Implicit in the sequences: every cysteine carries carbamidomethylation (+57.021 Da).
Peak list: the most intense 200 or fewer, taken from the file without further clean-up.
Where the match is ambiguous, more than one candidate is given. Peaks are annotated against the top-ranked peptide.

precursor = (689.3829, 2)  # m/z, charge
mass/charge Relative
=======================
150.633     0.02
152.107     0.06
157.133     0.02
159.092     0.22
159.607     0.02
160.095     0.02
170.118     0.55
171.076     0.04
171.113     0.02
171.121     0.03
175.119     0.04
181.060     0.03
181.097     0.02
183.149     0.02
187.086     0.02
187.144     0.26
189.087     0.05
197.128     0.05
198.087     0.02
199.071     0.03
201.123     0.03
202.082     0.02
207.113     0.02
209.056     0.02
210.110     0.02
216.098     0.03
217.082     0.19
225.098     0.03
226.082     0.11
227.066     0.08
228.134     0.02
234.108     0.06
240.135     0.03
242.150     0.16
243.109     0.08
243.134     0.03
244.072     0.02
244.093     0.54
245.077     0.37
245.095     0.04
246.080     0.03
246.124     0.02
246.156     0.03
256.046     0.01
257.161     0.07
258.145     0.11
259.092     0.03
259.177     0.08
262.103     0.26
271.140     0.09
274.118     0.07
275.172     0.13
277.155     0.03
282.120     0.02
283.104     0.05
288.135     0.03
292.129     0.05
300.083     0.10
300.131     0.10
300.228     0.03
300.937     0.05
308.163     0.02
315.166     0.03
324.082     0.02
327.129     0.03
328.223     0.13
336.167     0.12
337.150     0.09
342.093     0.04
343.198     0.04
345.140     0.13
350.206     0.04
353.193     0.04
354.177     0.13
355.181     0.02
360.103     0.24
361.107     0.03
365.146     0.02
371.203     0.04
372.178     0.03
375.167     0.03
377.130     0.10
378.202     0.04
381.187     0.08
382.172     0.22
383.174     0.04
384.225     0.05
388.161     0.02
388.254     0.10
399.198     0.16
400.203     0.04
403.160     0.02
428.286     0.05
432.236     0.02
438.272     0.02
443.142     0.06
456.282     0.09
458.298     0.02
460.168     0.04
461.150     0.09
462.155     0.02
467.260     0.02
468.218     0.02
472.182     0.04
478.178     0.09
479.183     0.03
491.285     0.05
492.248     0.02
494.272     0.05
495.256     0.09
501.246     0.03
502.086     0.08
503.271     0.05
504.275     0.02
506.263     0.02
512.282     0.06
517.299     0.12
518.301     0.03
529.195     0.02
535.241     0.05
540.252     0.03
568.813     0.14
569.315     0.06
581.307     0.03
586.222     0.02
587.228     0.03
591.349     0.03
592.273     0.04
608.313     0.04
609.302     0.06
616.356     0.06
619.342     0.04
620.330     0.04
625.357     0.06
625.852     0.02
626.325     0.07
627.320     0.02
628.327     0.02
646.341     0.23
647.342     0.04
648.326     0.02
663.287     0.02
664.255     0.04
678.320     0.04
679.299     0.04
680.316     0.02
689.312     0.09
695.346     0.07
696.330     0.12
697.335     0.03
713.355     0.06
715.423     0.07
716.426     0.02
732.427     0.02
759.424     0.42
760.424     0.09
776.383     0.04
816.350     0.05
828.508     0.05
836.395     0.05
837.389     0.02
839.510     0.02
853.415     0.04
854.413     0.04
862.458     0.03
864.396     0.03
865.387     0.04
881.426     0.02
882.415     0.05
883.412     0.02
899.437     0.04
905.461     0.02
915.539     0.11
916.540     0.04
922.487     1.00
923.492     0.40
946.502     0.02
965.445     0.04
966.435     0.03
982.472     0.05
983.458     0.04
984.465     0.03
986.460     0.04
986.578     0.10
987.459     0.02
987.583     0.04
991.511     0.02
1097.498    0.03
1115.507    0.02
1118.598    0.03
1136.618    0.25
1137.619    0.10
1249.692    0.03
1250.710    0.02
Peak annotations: 275.172 y2+ +QK, 388.254 y3+ +I, 517.299 y4+ +E, 646.341 y5+ +E, 759.424 y6+ +L, 922.487 y7+ +Y, 1136.618 y8+ +K(+86.04), 568.813 y8++, 1249.692 y9+ +L, 625.357 y9++, 242.150 b3+ +GAL, 456.282 b4+ +K(+86.04), 619.342 b5+ +Y, 732.427 b6+ +L, 257.161 y2-H2O+, 258.145 y2-NH3+, 905.461 y7-NH3+, 1118.598 y8-H2O+, 438.272 b4-H2O+, 428.286 a4+, 591.349 a5+, 372.178 int. LEE, 491.285 int. LK(+86.04)Y, 535.241 int. YLEE, 620.330 int. K(+86.04)YLE, 518.301 y4+ iso1, 569.315 y8++ iso1, 647.342 y5+ iso1, 760.424 y6+ iso1, 923.492 y7+ iso1, 1137.619 y8+ iso1
ID: GALK(+86.04)YLEEIQK
Match confidence: favoured
Other contenders: GALK(+86.04)YLEELQK [outside chance]
Mass alone cannot separate the I and L versions.

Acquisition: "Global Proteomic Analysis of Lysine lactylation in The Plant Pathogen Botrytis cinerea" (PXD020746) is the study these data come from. Sample details: organism: Botrytis cinerea; strain: B05.10; material: mycelium; genotype: wild type; medium: YEPD; extract: anti-lactyllysine enriched tryptic peptides. Enzymatic digestion was performed using trypsin. These are HCD spectra acquired on Q Exactive HF.